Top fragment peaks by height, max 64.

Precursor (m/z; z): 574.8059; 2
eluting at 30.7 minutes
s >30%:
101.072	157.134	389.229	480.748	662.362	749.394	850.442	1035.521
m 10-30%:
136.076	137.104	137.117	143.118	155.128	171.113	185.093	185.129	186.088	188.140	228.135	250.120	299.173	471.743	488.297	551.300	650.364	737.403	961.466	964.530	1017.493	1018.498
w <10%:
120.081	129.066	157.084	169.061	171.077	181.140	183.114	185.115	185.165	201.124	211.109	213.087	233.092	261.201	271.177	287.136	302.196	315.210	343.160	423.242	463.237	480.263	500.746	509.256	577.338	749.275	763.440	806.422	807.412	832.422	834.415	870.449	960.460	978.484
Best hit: IGQTSSSVSFK[Label:13C(6)15N(2)]
Estimated probability: 99%
Also possible: none found
Modified residues: a heavy SILAC label on K11; Formula: C43[13C]6H81N11[15N]2O18; Precursor error: +0.7 ppm; Explained intensity: 59%; Backbone bonds with an ion: 9 of 10; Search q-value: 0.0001; Protein: Integrin alpha-2 (ITGA2, P17301); Taxon: Homo sapiens; Measured neutral mass: 1147.597 Da
Ion assignments: Imm-Q = 101.072; Imm-F = 120.081; y(1)-H2O = 137.117; a(2) = 143.118; y(1) = 155.128; b(2) = 171.113; internal GQ = 186.088; a(3) = 271.177; internal GQT = 287.136; b(3) = 299.173; y(2) = 302.196; y(3) = 389.229; y(9)-H2O++ = 480.748; y(4) = 488.297; y(10)-H2O++ = 509.256; y(6) = 662.362; y(7) = 749.394; y(8) = 850.442; y(9)-NH3 = 961.466; y(10)-NH3 = 1018.498; y(10) = 1035.521

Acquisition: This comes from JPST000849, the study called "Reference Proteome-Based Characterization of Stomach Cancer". Species of origin: Homo sapiens. Conditions of this sample: strain: MKN-74; material: cells; health: stomach cancer; fraction: fraction 7. The digesting enzyme was trypsin. Spectra were acquired by HCD fragmentation; the instrument was Q Exactive.